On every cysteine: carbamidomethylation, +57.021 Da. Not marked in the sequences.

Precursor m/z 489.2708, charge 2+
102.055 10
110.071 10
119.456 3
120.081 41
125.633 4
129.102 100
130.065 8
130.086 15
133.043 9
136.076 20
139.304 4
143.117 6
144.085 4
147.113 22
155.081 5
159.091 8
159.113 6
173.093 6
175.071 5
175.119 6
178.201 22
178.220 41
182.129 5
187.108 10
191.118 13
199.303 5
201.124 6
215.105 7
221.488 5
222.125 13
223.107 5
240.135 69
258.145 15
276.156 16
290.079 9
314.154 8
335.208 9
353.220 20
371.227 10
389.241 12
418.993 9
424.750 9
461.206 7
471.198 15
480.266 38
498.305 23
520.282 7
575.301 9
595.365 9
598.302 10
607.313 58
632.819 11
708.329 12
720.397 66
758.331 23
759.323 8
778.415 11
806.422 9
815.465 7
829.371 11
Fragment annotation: a1 at 102.055, y1-H2O at 129.102, y1-NH3 at 130.086, y1 at 147.113, b2-H2O at 240.135, b2 at 258.145, y2 at 276.156, b3-H2O at 353.220, b3 at 371.227, y3 at 389.241, y7 2+ at 424.750, SMLE internal at 461.206, precursor-H2O 2+ at 480.266, y4 at 520.282, y5 at 607.313, y6 at 720.397
Putative peptide: EKISMLEK (prob. 99%)
Modifications: none
Precursor mass error: +0.7 ppm
Matched intensity: 50%
Bond coverage: 7 of 7
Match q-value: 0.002
Specificity: one end was not made by the enzyme

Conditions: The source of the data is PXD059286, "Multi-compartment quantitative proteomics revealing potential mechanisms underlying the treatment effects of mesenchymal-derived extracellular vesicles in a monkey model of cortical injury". The material is from Macaca mulatta. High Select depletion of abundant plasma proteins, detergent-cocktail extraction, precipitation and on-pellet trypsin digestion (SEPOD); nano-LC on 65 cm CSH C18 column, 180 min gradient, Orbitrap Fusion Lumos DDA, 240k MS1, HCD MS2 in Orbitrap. Recorded for this sample: material: depleted plasma; health: cortical injury of primary motor cortex; time: 14 days after injury (before second infusion). The peptides come from proteins digested with trypsin. Instrument: Orbitrap Fusion Lumos, HCD.